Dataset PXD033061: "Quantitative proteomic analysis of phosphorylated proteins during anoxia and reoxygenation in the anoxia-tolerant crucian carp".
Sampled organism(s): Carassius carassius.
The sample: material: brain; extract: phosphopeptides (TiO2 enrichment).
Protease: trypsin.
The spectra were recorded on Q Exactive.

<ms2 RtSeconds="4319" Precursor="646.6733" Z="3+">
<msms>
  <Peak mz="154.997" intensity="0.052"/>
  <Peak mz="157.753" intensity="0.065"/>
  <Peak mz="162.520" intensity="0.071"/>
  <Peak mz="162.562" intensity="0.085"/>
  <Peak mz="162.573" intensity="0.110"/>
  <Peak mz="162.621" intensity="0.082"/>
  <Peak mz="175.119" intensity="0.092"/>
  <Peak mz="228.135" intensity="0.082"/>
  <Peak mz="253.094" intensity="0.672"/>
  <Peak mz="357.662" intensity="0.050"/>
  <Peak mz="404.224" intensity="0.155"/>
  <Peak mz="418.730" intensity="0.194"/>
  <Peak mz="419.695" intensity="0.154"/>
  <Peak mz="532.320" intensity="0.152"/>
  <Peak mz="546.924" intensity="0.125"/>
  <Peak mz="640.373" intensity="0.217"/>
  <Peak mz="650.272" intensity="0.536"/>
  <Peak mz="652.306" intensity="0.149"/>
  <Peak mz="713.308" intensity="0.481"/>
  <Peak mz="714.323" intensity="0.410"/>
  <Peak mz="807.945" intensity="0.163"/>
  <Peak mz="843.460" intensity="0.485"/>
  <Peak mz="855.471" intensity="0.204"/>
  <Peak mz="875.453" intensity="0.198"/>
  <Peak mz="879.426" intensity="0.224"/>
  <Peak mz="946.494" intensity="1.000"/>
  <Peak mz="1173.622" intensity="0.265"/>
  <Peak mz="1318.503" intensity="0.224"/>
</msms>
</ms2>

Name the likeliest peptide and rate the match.
- DHASIQINIAEVDKATGR	0.99

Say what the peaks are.
| m/z | ion |
|---|---|
| 175.119 | y1 |
| 404.224 | y4 |
| 532.320 | y5 |
| 875.453 | y8 |
| 946.494 | y9 |
| 1173.622 | y11 |
| 807.945 | y15^2 |
| 843.460 | y16^2 |
| 253.094 | b2 |
| 652.306 | b6 |
| 879.426 | b8 |
| 228.135 | int. IN |

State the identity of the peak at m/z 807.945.
The peak at m/z 807.945 is the ion y15^2, which here means the last 15 residues (SIQINIAEVDKATGR), charge 2+.

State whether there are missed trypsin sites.
1 in total, after K14.